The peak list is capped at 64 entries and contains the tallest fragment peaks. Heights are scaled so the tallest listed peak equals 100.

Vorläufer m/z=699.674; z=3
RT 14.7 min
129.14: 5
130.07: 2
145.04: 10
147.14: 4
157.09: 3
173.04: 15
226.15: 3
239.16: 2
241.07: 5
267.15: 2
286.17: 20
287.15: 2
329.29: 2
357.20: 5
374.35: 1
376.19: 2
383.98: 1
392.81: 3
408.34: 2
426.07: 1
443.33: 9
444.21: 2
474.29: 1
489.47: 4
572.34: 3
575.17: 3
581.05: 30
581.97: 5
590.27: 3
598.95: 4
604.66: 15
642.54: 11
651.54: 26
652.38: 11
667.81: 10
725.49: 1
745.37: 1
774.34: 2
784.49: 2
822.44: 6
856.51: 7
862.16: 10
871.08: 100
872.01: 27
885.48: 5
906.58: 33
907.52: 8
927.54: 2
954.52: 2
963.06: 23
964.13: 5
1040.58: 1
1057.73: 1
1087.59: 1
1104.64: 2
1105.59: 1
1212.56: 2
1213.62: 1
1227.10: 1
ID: TALAPGNDRNSDTHGTLGSGR [almost certain]
Chemical formula: C83H137N31O33
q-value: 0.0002
Source protein: MAP/microtubule affinity-regulating kinase 4 (Mark4, Q8CIP4)
Species: Mus musculus
Observed mass: 2096.000 Da
Peaks accounted for: 145.04 a2; 157.09 y1-18; 173.04 b2; 286.17 b3; 357.20 b4; 376.19 y4; 392.81 y8^2+; 443.33 y9^2+; 572.34 y6-18; 581.05 y17^3+; 590.27 y6; 604.66 y18^3+; 642.54 y19^3+; 784.49 y8; 822.44 y16^2+; 871.08 y17^2+; 885.48 y9; 906.58 y18^2+; 963.06 y19^2+; 1087.59 y11; 1212.56 b12; 1213.62 b12 M+1

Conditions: The sample was taken from Mus musculus. Proteolysis was carried out with trypsin. Mass spectrometer: Orbitrap Fusion. Fragmentation method: HCD. MS2 resolution: low (0.5 m/z tolerance).